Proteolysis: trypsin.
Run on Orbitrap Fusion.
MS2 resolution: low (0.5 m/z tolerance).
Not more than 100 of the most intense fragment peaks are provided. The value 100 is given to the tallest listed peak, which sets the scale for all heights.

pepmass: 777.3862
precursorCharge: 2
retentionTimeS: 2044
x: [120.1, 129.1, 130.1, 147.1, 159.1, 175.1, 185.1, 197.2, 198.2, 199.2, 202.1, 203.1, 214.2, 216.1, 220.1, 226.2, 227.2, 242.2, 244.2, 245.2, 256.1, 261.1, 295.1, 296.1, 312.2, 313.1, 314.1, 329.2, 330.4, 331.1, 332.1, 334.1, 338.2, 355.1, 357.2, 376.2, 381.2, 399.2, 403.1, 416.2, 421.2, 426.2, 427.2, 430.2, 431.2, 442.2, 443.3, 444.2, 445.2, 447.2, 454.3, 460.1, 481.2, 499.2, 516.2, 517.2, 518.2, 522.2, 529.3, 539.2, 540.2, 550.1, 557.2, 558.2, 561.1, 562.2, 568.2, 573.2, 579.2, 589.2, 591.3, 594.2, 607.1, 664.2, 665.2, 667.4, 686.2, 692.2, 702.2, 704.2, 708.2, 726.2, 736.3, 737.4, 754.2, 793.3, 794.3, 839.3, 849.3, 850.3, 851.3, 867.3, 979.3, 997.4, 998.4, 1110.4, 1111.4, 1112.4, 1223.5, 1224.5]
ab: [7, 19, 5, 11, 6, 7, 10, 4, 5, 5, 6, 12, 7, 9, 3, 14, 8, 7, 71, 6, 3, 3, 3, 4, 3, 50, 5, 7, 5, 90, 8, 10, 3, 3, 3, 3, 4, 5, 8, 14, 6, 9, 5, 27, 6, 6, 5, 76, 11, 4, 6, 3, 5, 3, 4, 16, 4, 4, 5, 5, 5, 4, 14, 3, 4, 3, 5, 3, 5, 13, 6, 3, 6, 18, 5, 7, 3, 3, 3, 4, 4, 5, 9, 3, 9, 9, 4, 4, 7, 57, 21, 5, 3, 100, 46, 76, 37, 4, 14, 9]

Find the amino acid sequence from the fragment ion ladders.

A precursor at m/z 777.3862 with charge 2+ means a neutral mass of 1552.758 Da.

Take water plus a proton (19.018) as the start and read the y series from the C-terminus:
y1 147.1: +128.1 = K/Q
y2 244.2: +97.1 = P
y3 430.2: +186.0 = W
y4 517.2: +87.0 = S
y5 664.2: +147.0 = F
y6 793.3: +129.1 = E
y7 850.3: +57.0 = G
y8 997.4: +147.1 = F
y9 1110.4: +113.0 = L/I
y10 1223.5: +113.1 = L/I
Interval from the last y ion to the full peptide (MH+): 330.3 = a gap, left open

Take a proton (1.007) as the start and read the b series from the N-terminus:
b2 203.1: +202.1 = maybe A + M, or D + S, or T + T; order not shown
b3 331.1: +128.0 = K/Q
b4 444.2: +113.1 = L/I
b5 557.2: +113.0 = L/I
b6 704.2: +147.0 = F

The steps fix <gap 202.1>(K/Q)LLFGEFSWP(K/Q), where a mass stands for residues that they leave open. L is written for L/I.

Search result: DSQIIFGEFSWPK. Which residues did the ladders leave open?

- DS: calculated 202.059, observed 202.1
Total: 1552.756 Da calculated, 1552.758 Da from the precursor.

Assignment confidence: 99%
Identified fragments: 147.1 [y(1)], 244.2 [y(2)], 430.2 [y(3)], 517.2 [y(4)], 664.2 [y(5)], 793.3 [y(6)], 850.3 [y(7)], 997.4 [y(8)], 1110.4 [y(9)], 1223.5 [y(10)], 203.1 [b(2)], 331.1 [b(3)], 444.2 [b(4)], 557.2 [b(5)], 704.2 [b(6)], 129.1 [y(1)-18], 226.2 [y(2)-18], 979.3 [y(8)-18], 185.1 [b(2)-18], 313.1 [b(3)-18], 426.2 [b(4)-18], 539.2 [b(5)-18], 540.2 [b(5)-17], 686.2 [b(6)-18], 175.1 [a(2)], 416.2 [a(4)], 529.3 [a(5)], 120.1 [immonium F], 159.1 [immonium W], 431.2 [y(3) iso1], 445.2 [b(4) iso1], 518.2 [y(4) iso1], 558.2 [b(5) iso1], 665.2 [y(5) iso1], 794.3 [y(6) iso1], 851.3 [y(7) iso1], 998.4 [y(8) iso1], 1111.4 [y(9) iso1], 1224.5 [y(10) iso1]